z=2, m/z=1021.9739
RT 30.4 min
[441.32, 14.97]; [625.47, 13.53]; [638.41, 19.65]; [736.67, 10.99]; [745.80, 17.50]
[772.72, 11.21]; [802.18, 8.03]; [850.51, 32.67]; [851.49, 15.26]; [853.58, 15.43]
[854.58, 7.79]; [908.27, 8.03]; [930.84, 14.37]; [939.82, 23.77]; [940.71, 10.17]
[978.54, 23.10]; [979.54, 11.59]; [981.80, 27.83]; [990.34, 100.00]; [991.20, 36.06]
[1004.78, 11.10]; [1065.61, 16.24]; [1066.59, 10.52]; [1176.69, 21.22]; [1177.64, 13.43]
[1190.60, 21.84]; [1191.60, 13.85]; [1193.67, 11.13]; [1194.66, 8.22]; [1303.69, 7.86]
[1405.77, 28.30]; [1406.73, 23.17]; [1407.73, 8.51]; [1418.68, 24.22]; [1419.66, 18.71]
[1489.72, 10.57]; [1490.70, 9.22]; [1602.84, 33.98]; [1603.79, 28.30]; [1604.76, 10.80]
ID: NGTLDHPDQPDLDAIKM(ox)F (firm)
Mods: oxidation on M17 | Elemental formula: C88H135N23O31S | Calculated monoisotopic mass: 2041.9415 Da | Precursor mass error: -4.0 ppm | Backbone bonds with an ion: 8 of 17 | Protein match: CUGBP Elav-like family member 1 (CELF1, Q92879) | Neutral mass: 2041.933 Da | Order not fixed by the main ion series: N1-H6, P7-D8, P10-D11, K16-F18
Peak identities: b15 1602.84, b8 850.51, y12 1405.77, b15+i 1603.79, b13 1418.68, y12+i 1406.73, b9 978.54, b11 1190.60, y10-NH3 1176.69, b6 638.41, b13+i 1419.66, y9 1065.61, y7 853.58, b8+i 851.49, y3 441.32, b11+i 1191.60, y5 625.47, y10-NH3+i 1177.64, b9+i 979.54, y10 1193.67, b14 1489.72, y9+i 1066.59, b14+i 1490.70, y10+i 1194.66, b15^2 802.18, b12 1303.69, y7+i 854.58

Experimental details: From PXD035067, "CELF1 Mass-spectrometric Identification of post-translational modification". The analysed material came from Homo sapiens. The study asks how phosphorylation controls the stability of the RNA-binding protein CELF1 during epithelial-to-mesenchymal transition of breast epithelial cells. GFP-tagged CELF1 was expressed in MCF-10A cells treated with TGF-beta and the proteasome inhibitor MG-132, pulled down with GFP-trap, gel-purified and digested separately with trypsin or chymotrypsin to map post-translational modification sites. Experimental condition: strain: MCF-10A; material: cells, GFP-CELF1 immunoprecipitate gel band; genotype: overexpression of GFP-tagged wild-type CELF1; extract: chymotrypsin digest. The peptides come from proteins digested with chymotrypsin. Measured on Orbitrap Fusion Lumos (CID). Fragment m/z values are accurate only to about 0.5.